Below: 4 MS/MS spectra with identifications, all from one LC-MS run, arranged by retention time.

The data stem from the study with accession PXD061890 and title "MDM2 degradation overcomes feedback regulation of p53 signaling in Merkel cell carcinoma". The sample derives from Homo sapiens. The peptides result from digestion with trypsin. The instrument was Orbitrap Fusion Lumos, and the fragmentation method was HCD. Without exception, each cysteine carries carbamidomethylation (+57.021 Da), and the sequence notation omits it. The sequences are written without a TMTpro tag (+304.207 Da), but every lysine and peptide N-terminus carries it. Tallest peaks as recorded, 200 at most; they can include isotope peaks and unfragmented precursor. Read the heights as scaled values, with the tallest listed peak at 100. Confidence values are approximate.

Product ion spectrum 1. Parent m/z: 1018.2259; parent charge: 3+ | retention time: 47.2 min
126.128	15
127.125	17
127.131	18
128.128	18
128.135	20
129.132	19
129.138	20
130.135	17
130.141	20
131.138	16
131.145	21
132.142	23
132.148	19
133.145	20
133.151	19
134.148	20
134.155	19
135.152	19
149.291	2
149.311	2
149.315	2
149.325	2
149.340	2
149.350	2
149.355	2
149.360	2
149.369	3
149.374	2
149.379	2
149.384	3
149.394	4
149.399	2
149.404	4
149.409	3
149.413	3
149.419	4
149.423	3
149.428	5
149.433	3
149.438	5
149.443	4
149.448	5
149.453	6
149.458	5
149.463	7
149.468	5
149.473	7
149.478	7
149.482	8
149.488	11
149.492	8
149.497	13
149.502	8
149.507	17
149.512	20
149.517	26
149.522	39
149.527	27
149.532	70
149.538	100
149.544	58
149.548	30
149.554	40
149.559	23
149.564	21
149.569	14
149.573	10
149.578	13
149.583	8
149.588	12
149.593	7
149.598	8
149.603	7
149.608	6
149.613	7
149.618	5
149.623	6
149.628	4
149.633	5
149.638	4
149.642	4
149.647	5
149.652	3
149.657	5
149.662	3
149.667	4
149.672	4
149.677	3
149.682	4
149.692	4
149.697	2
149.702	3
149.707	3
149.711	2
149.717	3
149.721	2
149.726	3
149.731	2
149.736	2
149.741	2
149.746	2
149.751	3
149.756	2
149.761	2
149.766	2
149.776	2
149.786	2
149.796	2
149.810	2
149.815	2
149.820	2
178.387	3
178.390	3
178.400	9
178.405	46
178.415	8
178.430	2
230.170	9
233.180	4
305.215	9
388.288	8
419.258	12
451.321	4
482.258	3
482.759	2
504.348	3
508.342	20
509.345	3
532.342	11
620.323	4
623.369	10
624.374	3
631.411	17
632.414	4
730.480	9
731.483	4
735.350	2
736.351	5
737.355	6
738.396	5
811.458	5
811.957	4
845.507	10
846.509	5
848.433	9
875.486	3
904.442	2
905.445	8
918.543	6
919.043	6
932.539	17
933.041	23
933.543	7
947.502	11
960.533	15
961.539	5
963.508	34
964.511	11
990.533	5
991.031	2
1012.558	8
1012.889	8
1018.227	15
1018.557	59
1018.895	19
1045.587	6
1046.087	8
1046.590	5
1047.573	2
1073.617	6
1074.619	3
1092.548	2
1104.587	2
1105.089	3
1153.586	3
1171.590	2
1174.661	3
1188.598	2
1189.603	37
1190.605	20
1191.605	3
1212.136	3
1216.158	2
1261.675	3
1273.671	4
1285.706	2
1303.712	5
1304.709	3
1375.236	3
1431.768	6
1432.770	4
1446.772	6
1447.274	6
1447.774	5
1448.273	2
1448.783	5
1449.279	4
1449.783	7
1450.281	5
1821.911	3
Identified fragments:
- y1, 451.32
- y2, 508.34
- y3, 623.37
- y4, 738.40
- y6, 963.51
- y6 2+, 482.26
- y7, 1092.55
- y8, 1189.60
- y9 2+, 811.46
- y10 2+, 875.49
- y12 2+, 990.53
- y14 2+, 1104.59
- b1, 419.26
- b2, 532.34
- b3, 631.41
- b4, 730.48
- b5, 845.51
- b6, 960.53
- b7, 1073.62
- b8, 1174.66
- b9, 1303.71
- b10, 1431.77
- b11 2+, 932.54
- b13 2+, 1045.59
- y8-H2O, 1171.59
- y15-NH3 2+, 1153.59
- b9-H2O, 1285.71
- a2, 504.35
- p-NH3 3+, 1012.56
- p 3+, 1018.23
- intact tag, 305.22
- tag reporter, 126.13
- tag reporter, 127.13
- tag reporter, 127.13
- tag reporter, 128.13
- tag reporter, 128.14
- tag reporter, 129.13
- tag reporter, 129.14
- tag reporter, 130.14
- tag reporter, 130.14
- tag reporter, 131.14
- tag reporter, 131.15
- tag reporter, 132.14
- tag reporter, 132.15
- tag reporter, 133.15
- tag reporter, 133.15
- tag reporter, 134.15
- tag reporter, 134.16
- tag reporter, 135.15
- y6 2+ isotope, 482.76
- y2 isotope, 509.35
- y3 isotope, 624.37
- b3 isotope, 632.41
- b4 isotope, 731.48
- y9 2+ isotope, 811.96
- b5 isotope, 846.51
- b11 2+ isotope, 933.04
- b11 2+ 2nd isotope, 933.54
- b6 isotope, 961.54
- y6 isotope, 964.51
- y12 2+ isotope, 991.03
- p-NH3 3+ isotope, 1012.89
- b13 2+ isotope, 1046.09
- b13 2+ 2nd isotope, 1046.59
- b7 isotope, 1074.62
- y14 2+ isotope, 1105.09
- y8 isotope, 1190.61
- y8 2nd isotope, 1191.61
- b9 isotope, 1304.71
- b10 isotope, 1432.77
Candidates, best first: {"NIVVDDITEQKPEPQDDGK": "firm, 99%"}
Taxon: Homo sapiens

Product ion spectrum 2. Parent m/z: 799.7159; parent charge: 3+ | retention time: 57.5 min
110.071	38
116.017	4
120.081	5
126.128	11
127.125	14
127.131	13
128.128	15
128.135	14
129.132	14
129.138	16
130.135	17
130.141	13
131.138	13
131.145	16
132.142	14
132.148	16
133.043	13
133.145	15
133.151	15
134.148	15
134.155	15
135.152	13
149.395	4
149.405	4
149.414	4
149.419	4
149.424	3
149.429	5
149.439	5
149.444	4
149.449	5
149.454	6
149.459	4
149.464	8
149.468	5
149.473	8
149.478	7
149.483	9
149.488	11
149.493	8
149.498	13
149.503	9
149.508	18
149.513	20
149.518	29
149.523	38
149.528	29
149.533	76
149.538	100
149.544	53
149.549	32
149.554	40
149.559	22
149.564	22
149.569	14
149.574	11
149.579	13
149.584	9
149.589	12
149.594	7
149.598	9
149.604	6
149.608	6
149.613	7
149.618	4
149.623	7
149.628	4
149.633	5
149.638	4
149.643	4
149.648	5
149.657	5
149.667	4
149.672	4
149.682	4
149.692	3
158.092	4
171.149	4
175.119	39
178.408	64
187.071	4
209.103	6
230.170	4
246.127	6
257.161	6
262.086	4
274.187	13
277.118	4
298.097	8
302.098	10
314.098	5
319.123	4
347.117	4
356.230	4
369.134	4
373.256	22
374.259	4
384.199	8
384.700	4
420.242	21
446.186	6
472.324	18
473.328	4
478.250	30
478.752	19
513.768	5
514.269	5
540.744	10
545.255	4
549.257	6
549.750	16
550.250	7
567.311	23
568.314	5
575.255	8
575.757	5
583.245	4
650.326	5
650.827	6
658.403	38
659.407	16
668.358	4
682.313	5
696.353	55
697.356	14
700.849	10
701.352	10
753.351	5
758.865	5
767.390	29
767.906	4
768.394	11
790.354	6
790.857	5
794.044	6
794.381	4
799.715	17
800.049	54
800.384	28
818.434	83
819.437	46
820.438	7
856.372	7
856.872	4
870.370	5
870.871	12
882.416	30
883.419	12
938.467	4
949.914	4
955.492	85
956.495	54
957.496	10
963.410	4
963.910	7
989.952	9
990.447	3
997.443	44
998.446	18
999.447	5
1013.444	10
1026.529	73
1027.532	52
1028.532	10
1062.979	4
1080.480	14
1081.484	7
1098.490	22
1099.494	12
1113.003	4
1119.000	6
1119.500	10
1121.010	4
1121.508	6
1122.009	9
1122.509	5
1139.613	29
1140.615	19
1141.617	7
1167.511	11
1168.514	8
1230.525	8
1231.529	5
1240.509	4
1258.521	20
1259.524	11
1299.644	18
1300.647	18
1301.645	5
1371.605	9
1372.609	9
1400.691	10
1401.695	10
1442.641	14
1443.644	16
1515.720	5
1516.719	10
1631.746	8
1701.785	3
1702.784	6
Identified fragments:
- y1, 175.12
- y2, 274.19
- y3, 373.26
- y4, 472.32
- y5, 658.40
- y6, 818.43
- y7, 955.49
- y7 2+, 478.25
- y8, 1026.53
- y8 2+, 513.77
- y9, 1139.61
- y10, 1299.64
- y10 2+, 650.33
- y11, 1400.69
- y11 2+, 700.85
- y12, 1515.72
- y14, 1701.79
- b1, 420.24
- b2, 567.31
- b3, 696.35
- b4, 767.39
- b5, 882.42
- b6, 997.44
- b7, 1098.49
- b8, 1258.52
- b9, 1371.61
- b10, 1442.64
- b11 2+, 790.35
- b12 2+, 870.37
- b13 2+, 963.41
- y1-NH3, 158.09
- y2-NH3, 257.16
- y3-NH3, 356.23
- y7-NH3, 938.47
- b7-H2O, 1080.48
- b8-H2O, 1240.51
- a3, 668.36
- a8, 1230.53
- p-NH3 3+, 794.04
- p 3+, 799.72
- internal AD, 187.07
- internal AH, 209.10
- internal TC, 262.09
- internal FE, 277.12
- internal HC, 298.10
- internal ADD, 302.10
- internal CW-CO, 319.12
- internal CW, 347.12
- internal AHC, 369.13
- internal CWV, 446.19
- internal CWVV, 545.26
- internal HCWV, 583.25
- imm. H, 110.07
- imm. F, 120.08
- imm. C(cam), 133.04
- tag reporter, 126.13
- tag reporter, 127.13
- tag reporter, 127.13
- tag reporter, 128.13
- tag reporter, 128.14
- tag reporter, 129.13
- tag reporter, 129.14
- tag reporter, 130.14
- tag reporter, 130.14
- tag reporter, 131.14
- tag reporter, 131.15
- tag reporter, 132.14
- tag reporter, 132.15
- tag reporter, 133.15
- tag reporter, 133.15
- tag reporter, 134.15
- tag reporter, 134.16
- tag reporter, 135.15
- y3 isotope, 374.26
- y4 isotope, 473.33
- y7 2+ isotope, 478.75
- y8 2+ isotope, 514.27
- b2 isotope, 568.31
- y10 2+ isotope, 650.83
- y5 isotope, 659.41
- b3 isotope, 697.36
- y11 2+ isotope, 701.35
- b4 isotope, 768.39
- b11 2+ isotope, 790.86
- p-NH3 3+ isotope, 794.38
- y6 isotope, 819.44
- y6 2nd isotope, 820.44
- b5 isotope, 883.42
- y7 isotope, 956.50
- y7 2nd isotope, 957.50
- b13 2+ isotope, 963.91
- b6 isotope, 998.45
- b6 2nd isotope, 999.45
- y8 isotope, 1027.53
- y8 2nd isotope, 1028.53
- b7-H2O isotope, 1081.48
- b7 isotope, 1099.49
- y9 isotope, 1140.62
- y9 2nd isotope, 1141.62
- a8 isotope, 1231.53
- b8 isotope, 1259.52
- y10 isotope, 1300.65
- y10 2nd isotope, 1301.65
- b9 isotope, 1372.61
- y11 isotope, 1401.70
- b10 isotope, 1443.64
- y14 isotope, 1702.78
Candidates, best first: {"DFEADDTCLAHCWVVVR": "firm, 99%"}
Taxon: Homo sapiens

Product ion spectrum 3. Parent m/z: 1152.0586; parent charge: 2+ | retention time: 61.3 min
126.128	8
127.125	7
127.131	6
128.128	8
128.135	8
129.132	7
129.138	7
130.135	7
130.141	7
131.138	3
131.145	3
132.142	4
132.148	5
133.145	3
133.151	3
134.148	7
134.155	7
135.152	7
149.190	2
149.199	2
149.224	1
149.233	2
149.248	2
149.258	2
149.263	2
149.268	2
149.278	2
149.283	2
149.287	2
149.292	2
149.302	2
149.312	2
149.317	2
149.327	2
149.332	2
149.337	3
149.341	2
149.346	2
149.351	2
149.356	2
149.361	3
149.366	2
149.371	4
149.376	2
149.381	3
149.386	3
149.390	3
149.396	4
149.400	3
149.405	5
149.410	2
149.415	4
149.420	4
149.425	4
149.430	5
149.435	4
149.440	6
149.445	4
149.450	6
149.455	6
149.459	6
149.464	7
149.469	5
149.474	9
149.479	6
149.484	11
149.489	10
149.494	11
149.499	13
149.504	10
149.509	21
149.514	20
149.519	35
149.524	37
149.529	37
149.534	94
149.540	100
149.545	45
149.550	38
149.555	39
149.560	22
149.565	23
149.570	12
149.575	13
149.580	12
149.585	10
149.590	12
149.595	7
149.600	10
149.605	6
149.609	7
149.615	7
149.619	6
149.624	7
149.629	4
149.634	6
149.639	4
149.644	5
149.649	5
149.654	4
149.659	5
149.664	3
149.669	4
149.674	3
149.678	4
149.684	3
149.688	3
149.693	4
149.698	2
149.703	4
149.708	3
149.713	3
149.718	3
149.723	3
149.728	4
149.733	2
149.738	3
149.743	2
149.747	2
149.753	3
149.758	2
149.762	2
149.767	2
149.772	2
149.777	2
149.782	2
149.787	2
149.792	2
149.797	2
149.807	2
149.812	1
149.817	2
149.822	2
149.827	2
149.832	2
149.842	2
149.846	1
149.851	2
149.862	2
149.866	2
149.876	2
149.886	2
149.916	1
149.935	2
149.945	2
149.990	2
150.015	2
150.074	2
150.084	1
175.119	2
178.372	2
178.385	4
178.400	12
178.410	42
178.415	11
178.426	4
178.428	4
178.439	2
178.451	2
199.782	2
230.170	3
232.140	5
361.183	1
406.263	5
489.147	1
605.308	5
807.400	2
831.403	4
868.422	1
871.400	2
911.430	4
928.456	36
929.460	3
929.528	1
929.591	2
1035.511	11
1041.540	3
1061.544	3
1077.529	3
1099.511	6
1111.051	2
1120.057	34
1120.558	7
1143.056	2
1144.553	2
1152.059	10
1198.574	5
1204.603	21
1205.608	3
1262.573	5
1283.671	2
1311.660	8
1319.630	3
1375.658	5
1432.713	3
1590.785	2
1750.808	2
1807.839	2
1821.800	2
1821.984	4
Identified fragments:
- y1, 175.12
- y2, 232.14
- y3, 361.18
- y5, 605.31
- y7, 831.40
- y8, 928.46
- y9, 1041.54
- y10, 1204.60
- y11, 1319.63
- y12, 1432.71
- y14, 1590.79
- y15, 1750.81
- b1, 406.26
- b5, 871.40
- b7, 1099.51
- b8, 1262.57
- b9, 1375.66
- y8-NH3, 911.43
- b5-CH4SO, 807.40
- b7-CH4SO, 1035.51
- b8-CH4SO, 1198.57
- b9-CH4SO, 1311.66
- p-CH4SO 2+, 1120.06
- p-H2O 2+, 1143.06
- p 2+, 1152.06
- tag reporter, 126.13
- tag reporter, 127.13
- tag reporter, 127.13
- tag reporter, 128.13
- tag reporter, 128.14
- tag reporter, 129.13
- tag reporter, 129.14
- tag reporter, 130.14
- tag reporter, 130.14
- tag reporter, 131.14
- tag reporter, 131.15
- tag reporter, 132.14
- tag reporter, 132.15
- tag reporter, 133.15
- tag reporter, 133.15
- tag reporter, 134.15
- tag reporter, 134.16
- tag reporter, 135.15
- y8 isotope, 929.46
- p-CH4SO 2+ isotope, 1120.56
- y10 isotope, 1205.61
Candidates, best first: {"TM(+15.99)CGTLDYLPPEMIEGR": "good, 90%"}

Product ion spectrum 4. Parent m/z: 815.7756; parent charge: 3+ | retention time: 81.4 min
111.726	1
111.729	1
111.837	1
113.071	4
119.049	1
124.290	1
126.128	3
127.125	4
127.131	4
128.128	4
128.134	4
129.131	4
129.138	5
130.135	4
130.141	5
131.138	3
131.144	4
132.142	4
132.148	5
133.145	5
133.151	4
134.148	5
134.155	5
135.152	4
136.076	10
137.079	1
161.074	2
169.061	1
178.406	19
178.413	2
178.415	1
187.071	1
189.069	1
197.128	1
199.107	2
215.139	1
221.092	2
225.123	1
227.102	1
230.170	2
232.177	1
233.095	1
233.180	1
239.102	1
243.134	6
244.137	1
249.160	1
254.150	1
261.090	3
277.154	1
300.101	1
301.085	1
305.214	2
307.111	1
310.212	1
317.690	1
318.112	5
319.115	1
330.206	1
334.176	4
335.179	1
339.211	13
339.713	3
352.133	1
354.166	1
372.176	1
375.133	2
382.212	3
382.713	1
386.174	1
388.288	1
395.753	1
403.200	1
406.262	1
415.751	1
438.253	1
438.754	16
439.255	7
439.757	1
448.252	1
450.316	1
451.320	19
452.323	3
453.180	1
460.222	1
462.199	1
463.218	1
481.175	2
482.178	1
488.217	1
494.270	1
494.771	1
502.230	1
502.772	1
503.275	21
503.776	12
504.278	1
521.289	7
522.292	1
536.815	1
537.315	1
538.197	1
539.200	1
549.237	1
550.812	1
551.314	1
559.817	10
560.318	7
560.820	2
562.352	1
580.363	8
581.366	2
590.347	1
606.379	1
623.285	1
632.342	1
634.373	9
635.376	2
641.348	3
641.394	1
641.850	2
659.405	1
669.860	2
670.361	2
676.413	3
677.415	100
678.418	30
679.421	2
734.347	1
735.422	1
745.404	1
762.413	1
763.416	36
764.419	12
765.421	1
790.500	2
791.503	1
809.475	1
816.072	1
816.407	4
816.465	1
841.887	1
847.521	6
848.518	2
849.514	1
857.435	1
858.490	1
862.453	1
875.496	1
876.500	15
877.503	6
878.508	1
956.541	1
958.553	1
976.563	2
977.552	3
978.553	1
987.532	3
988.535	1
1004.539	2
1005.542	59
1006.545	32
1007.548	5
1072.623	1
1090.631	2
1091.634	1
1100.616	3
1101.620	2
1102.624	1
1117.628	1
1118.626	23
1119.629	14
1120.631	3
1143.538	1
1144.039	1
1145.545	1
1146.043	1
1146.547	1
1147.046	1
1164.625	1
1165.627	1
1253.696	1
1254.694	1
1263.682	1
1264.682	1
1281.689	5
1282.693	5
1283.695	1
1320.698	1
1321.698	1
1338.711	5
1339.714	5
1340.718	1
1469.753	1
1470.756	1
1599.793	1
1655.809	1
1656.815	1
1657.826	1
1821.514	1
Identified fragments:
- y1, 451.32
- y2, 580.36
- y3, 677.42
- y3 2+, 339.21
- y4, 790.50
- y4 2+, 395.75
- y5, 847.52
- y6, 976.56
- y8, 1164.63
- b1, 406.26
- b2, 521.29
- b3, 634.37
- b4, 763.42
- b5, 876.50
- b6, 1005.54
- b7, 1118.63
- b8, 1281.69
- b9, 1338.71
- b10, 1469.75
- b12, 1655.81
- y2-H2O, 562.35
- y3-H2O, 659.41
- y3-H2O 2+, 330.21
- y5-NH3 2+, 415.75
- y6-H2O, 958.55
- b2-H2O, 503.28
- b4-H2O, 745.40
- b5-H2O, 858.49
- b6-H2O, 987.53
- b7-H2O, 1100.62
- b8-H2O, 1263.68
- b9-H2O, 1320.70
- a3, 606.38
- a4, 735.42
- a6, 977.55
- a7, 1090.63
- a8, 1253.70
- internal GM-CO, 161.07
- internal EG-H2O, 169.06
- internal EG, 187.07
- internal GM, 189.07
- internal PE-CO, 199.11
- internal IE-CO, 215.14
- internal YG, 221.09
- internal IE-H2O, 225.12
- internal PE, 227.10
- internal ME-CO, 233.10
- internal IE, 243.13
- internal IY-CO, 249.16
- internal ME, 261.09
- internal IY, 277.15
- internal GME-H2O, 300.10
- internal GME, 318.11
- internal IYG, 334.18
- internal YGM, 352.13
- internal ELE-H2O, 354.17
- internal ELE, 372.18
- internal GMEG, 375.13
- internal EIYG, 463.22
- internal YGME, 481.18
- imm. Y, 136.08
- intact tag, 305.21
- tag reporter, 126.13
- tag reporter, 127.13
- tag reporter, 127.13
- tag reporter, 128.13
- tag reporter, 128.13
- tag reporter, 129.13
- tag reporter, 129.14
- tag reporter, 130.14
- tag reporter, 130.14
- tag reporter, 131.14
- tag reporter, 131.14
- tag reporter, 132.14
- tag reporter, 132.15
- tag reporter, 133.15
- tag reporter, 133.15
- tag reporter, 134.15
- tag reporter, 134.16
- tag reporter, 135.15
- imm. Y isotope, 137.08
- internal IE isotope, 244.14
- internal GME isotope, 319.12
- internal IYG isotope, 335.18
- y3 2+ isotope, 339.71
- y1 isotope, 452.32
- internal YGME isotope, 482.18
- b2-H2O isotope, 504.28
- b2 isotope, 522.29
- y2 isotope, 581.37
- b3 isotope, 635.38
- y3 isotope, 678.42
- y3 2nd isotope, 679.42
- b4 isotope, 764.42
- b4 2nd isotope, 765.42
- y4 isotope, 791.50
- y5 isotope, 848.52
- y5 2nd isotope, 849.51
- b5 isotope, 877.50
- b5 2nd isotope, 878.51
- a6 isotope, 978.55
- b6-H2O isotope, 988.54
- b6 isotope, 1006.55
- b6 2nd isotope, 1007.55
- a7 isotope, 1091.63
- b7-H2O isotope, 1101.62
- b7-H2O 2nd isotope, 1102.62
- b7 isotope, 1119.63
- b7 2nd isotope, 1120.63
- y8 isotope, 1165.63
- a8 isotope, 1254.69
- b8-H2O isotope, 1264.68
- b8 isotope, 1282.69
- b8 2nd isotope, 1283.70
- b9-H2O isotope, 1321.70
- b9 isotope, 1339.71
- b9 2nd isotope, 1340.72
- b10 isotope, 1470.76
- b12 isotope, 1656.82
- b12 2nd isotope, 1657.83
Candidates, best first: {"TDIELEIYGMEGIPEK": "firm, 99%"}
Taxon: Homo sapiens